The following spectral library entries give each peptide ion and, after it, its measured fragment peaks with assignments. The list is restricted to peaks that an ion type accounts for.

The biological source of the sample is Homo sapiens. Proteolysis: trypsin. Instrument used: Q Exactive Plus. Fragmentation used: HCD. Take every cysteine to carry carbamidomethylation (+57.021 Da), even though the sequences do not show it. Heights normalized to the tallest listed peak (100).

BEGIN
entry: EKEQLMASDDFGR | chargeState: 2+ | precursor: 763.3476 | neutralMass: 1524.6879
Peak m/z,Intensity [%],annotation
120.08,8,imm. F
175.12,22,y1
240.10,8,internal EQ-H2O
240.13,56,b2-H2O
258.11,21,internal EQ
258.14,10,b2
369.18,9,b3-H2O
379.21,55,y3
387.19,21,b3
494.23,10,y4
497.23,9,b4-H2O
696.29,25,y6
698.83,7,y12(2+)
699.34,8,y12(2+) M+1
767.33,73,y7
898.37,100,y8
1011.45,46,y9
1139.51,28,y10
1268.55,53,y11
END
Conf.: near certain